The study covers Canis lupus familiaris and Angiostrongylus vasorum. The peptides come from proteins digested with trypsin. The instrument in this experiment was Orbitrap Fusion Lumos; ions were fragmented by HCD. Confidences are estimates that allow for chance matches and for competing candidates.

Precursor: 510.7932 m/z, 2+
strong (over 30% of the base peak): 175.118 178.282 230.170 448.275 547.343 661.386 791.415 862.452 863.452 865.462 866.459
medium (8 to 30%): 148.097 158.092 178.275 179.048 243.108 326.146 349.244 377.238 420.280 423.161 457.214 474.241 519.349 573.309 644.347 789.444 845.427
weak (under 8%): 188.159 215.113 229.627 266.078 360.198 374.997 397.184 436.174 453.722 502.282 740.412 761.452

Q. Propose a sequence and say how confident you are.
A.
  (+229.16)-FAVNQGR, near certain

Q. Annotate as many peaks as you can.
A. y1-NH3 at 158.092, y1 at 175.118, y2-NH3 at 215.113, whole tag at 230.170, int NQ at 243.108, a1 at 349.244, y3 at 360.198, b1 at 377.238, a2 at 420.280, b2 at 448.275, y4-NH3 at 457.214, y4 at 474.241, prec-NH3++ at 502.282, a3 at 519.349, b3 at 547.343, y5 at 573.309, y6 at 644.347, b4 at 661.386, a5 at 761.452, b5 at 789.444

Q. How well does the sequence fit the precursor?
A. The deviation from the calculated m/z of 510.7930 is +0.3 ppm.

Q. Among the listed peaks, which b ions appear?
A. b1, b2, b3, b4 and b5.

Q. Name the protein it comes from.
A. Fibronectin (FN1, Q28275, Canis lupus), residues 942 to 948; number of other genes with the same peptide: 1.